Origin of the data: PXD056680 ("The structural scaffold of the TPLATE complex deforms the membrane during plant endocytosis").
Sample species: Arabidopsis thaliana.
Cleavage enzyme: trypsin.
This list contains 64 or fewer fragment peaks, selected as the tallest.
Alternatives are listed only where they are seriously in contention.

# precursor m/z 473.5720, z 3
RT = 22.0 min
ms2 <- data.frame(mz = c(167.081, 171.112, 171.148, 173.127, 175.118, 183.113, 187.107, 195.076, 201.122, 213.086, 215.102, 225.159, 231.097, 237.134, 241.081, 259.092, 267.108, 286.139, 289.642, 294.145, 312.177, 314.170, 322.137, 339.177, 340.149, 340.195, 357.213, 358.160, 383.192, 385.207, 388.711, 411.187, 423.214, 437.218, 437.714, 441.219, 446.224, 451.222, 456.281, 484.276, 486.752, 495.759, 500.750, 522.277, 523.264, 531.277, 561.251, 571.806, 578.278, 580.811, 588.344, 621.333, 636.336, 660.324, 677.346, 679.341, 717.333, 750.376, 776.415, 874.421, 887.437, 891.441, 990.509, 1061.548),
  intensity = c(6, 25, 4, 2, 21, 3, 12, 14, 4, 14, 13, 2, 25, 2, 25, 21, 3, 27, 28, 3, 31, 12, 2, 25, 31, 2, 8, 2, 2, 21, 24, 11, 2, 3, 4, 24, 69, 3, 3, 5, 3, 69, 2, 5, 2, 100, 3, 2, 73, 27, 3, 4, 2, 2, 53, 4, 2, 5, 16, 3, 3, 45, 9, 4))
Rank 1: EEVAVDVVHEHR
ID confidence: 99%
Close rivals: none
Monoisotopic mass: 1417.6950 Da
Error: -0.6 ppm
Intensity explained: 89%
Observed mass: 1417.694 Da
Interpreted peaks:
y9++: 531.28
y4: 578.28
y8++: 495.76
y7++: 446.22
y5: 677.35
y7: 891.44
b3-H2O: 340.15
y2: 312.18
y4++: 289.64
int. AVD: 286.14
y10++: 580.81
a2: 231.10
int. VA: 171.11
b2-H2O: 241.08
y5++: 339.18
y6++: 388.71
y3: 441.22
y1: 175.12
int. VAVD: 385.21
b2: 259.09
y6: 776.42
int. VD: 215.10
int. VDV: 314.17
int. VD-CO: 187.11
b4-H2O: 411.19
y8: 990.51
y9-H2O++: 522.28
y9: 1061.55
y7-NH3++: 437.71
y7-H2O++: 437.22
y7-NH3: 874.42
y8-H2O++: 486.75
int. HE: 267.11
y4-NH3: 561.25
int. VH: 237.13
y10-H2O++: 571.81
y5-NH3: 660.32
b3: 358.16